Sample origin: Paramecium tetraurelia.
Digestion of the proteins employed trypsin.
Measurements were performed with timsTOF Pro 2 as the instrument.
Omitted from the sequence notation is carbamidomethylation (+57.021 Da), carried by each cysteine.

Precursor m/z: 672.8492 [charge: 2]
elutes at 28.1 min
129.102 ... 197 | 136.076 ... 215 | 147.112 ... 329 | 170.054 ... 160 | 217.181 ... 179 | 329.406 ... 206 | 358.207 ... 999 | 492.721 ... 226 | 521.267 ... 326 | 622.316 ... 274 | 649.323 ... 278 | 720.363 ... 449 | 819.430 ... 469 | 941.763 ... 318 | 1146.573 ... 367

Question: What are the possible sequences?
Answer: TPGGNVVAQYPNK
Confidence in the match: 0.99

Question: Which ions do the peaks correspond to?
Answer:
y1	147.112
y3	358.207
y4	521.267
y5	649.323
y6	720.363
y7	819.430
y11	1146.573
y12++	622.316
y1-H2O	129.102
Y immonium	136.076

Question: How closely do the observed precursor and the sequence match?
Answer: Calculated m/z: 672.8490; error: +0.4 ppm.

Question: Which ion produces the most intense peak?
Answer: m/z 358.207 corresponds to y3, i.e. the last 3 residues (PNK), charge 1+.

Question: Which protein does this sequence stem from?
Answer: Chromosome undetermined scaffold_38, whole genome shotgun sequence (GSPATT00013583001, A0D519), residues 25 to 37.